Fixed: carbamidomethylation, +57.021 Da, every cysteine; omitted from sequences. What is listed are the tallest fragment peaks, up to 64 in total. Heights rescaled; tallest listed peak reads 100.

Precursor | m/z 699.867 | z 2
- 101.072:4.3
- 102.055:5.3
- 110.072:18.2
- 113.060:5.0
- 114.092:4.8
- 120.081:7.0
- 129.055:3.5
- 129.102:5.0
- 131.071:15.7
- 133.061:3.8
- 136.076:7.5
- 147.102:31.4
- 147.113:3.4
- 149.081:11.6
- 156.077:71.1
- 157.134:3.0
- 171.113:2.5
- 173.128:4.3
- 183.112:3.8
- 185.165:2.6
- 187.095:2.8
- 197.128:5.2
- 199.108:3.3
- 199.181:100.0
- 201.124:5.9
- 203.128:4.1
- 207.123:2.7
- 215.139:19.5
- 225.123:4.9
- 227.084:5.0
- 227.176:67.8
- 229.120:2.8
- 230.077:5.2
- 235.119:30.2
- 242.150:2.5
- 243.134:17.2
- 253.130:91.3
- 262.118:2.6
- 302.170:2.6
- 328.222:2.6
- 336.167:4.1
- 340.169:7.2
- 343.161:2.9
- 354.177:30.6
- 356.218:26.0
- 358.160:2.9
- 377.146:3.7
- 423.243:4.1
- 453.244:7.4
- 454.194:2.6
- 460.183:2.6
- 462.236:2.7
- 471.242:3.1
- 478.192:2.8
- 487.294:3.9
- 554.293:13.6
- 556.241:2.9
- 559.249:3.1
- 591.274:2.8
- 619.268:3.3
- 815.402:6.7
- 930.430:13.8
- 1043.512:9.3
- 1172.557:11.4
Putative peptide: LLELDNFTVTPH
How sure: 0.99
Calculated monoisotopic mass: 1397.7191 Da
Intensity explained: 80%
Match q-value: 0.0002
Precursor neutral mass: 1397.719 Da
Peptide ends: one end was not made by the enzyme
Assigned peaks:
m/z 102.055: immonium E
m/z 110.072: immonium H
m/z 120.081: immonium F
m/z 156.077: y1
m/z 171.113: internal TP-CO
m/z 173.128: internal TV-CO
m/z 183.112: internal TV-H2O
m/z 199.108: internal TP
m/z 199.181: a2
m/z 201.124: internal TV
m/z 215.139: internal LE-CO
m/z 225.123: internal LE-H2O
m/z 227.176: b2
m/z 229.120: internal LD
m/z 230.077: internal DN
m/z 235.119: y2-H2O
m/z 243.134: internal LE
m/z 253.130: y2
m/z 262.118: internal NF
m/z 302.170: internal TVT
m/z 328.222: a3
m/z 336.167: y3-H2O
m/z 343.161: internal LDN
m/z 354.177: y3
m/z 356.218: b3
m/z 358.160: internal ELD
m/z 377.146: internal DNF
m/z 453.244: y4
m/z 462.236: internal NFTV
m/z 471.242: internal LELD
m/z 478.192: internal DNFT
m/z 554.293: y5
m/z 815.402: y7
m/z 930.430: y8
m/z 1043.512: y9
m/z 1172.557: y10

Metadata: For digestion, trypsin was used. Which instrument and fragmentation? Q Exactive HF and HCD.